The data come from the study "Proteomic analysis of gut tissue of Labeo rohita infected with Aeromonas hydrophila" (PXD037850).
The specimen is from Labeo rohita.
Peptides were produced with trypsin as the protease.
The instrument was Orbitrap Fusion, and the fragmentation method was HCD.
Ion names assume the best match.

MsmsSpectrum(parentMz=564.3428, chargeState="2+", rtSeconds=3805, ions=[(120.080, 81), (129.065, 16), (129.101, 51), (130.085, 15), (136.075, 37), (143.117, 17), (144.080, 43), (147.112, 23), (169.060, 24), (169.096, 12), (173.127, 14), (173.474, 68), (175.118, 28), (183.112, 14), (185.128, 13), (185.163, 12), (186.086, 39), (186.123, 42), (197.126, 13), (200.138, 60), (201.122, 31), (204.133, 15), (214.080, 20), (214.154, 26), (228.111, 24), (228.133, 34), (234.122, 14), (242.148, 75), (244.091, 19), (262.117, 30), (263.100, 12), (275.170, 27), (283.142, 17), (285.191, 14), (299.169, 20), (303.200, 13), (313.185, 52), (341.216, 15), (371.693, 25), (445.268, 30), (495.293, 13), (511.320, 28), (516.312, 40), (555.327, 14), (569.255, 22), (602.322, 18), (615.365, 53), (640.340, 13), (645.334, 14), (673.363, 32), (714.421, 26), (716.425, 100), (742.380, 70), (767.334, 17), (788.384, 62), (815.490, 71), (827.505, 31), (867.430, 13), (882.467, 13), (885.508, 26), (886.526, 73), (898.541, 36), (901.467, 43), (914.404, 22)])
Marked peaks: 147.112 is y1 +K | 204.133 is y2 +G | 275.170 is y3 +A | 445.268 is y5 +GL | 516.312 is y6 +A | 716.425 is y8 +TV | 815.490 is y9 +V | 886.526 is y10 +A | 129.065 is b2 +AG | 242.148 is b3 +I | 313.185 is b4 +A | 129.101 is y1-H2O | 130.085 is y1-NH3 | 186.123 is y2-H2O | 495.293 is b6-H2O | 214.154 is a3 | 285.191 is a4 | 555.327 is parent-H2O^2+ | 228.133 is int. VAG | 299.169 is int. GLAG | 341.216 is int. GIAV
First choice: AGIAVTVAGLAGK
Est. probability: 99%
Modified residues: none | Molecular formula: C50H90N14O15 | Monoisotopic mass: 1126.6710 Da | Mass error: +0.0 ppm | Intensity explained: 39% | Bonds covered: 9 of 12 | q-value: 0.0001 | Stretches of unproven order: A1-G2, T6-V7, G9-L10